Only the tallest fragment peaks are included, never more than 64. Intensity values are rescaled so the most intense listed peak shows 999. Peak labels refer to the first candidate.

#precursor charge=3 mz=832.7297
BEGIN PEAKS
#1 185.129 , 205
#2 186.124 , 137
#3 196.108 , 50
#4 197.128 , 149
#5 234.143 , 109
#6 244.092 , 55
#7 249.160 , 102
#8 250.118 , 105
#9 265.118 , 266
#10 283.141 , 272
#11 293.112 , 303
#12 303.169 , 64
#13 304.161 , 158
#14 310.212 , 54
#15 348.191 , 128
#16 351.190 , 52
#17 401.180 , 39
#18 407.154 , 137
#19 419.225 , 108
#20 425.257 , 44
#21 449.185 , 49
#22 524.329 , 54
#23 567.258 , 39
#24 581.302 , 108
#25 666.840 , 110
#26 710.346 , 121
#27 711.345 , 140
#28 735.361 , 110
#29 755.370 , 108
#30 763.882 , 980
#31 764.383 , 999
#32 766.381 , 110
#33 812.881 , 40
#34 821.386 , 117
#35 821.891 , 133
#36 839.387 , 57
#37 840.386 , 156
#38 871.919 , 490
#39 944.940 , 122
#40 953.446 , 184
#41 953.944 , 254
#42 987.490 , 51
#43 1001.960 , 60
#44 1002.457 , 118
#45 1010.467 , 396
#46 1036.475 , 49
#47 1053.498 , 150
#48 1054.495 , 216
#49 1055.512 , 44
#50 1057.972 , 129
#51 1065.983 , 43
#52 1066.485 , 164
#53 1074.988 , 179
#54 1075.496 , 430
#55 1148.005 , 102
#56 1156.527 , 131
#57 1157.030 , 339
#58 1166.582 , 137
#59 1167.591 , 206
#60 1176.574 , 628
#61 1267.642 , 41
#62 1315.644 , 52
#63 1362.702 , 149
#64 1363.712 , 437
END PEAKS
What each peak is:
mz,ion
581.302,y5
766.381,y7 +GQ
1176.574,y11
666.840,y12++ +R
735.361,y13++ +H
763.882,y14++ +G
821.386,y15++ +D
871.919,y16++ +T
953.446,y17++ +Y
1010.467,y18++ +N
1074.988,y19++ +E
1156.527,y20++ +Y
185.129,b2 +AL
348.191,b3 +Y
1315.644,y12-NH3
755.370,y14-NH3++
812.881,y15-NH3++
944.940,y17-NH3++
1001.960,y18-NH3++
1065.983,y19-H2O++
1066.485,y19-NH3++
1148.005,y20-NH3++
244.092,int EN
265.118,int YT
283.141,int PAN
293.112,int YE
351.190,int GHR
407.154,int YEN
764.383,y14++ M+1
821.891,y15++ M+1
953.944,y17++ M+1
1002.457,y18-NH3++ M+1
1075.496,y19++ M+1
1157.030,y20++ M+1
Hits:
#1 ALYENYTDGHRPANQGQFTSAR - firm, 99%
Mods: none | Intensity explained: 70% | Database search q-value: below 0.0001 | From protein: Uncharacterized protein (LMXM_16_1550, E9AQW8) | Species: Leishmania mexicana | Measured neutral mass: 2495.167 Da | Order not shown by the fragments: A1-L2, P12-Q15, G16-Q17, F18-R22

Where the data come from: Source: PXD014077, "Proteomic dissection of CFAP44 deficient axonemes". The analysed material came from Leishmania mexicana MHOM/GT/2001/U1103. Experimental condition: strain: MHOM/GT/2001/U1103 Cas9 T7; material: flagellar skeletons (axonemes) of promastigotes; genotype: parental (Cas9 T7); extract: detergent- and salt-insoluble flagellar skeleton fraction. The enzyme used for digestion was trypsin. Setup: Q Exactive, HCD.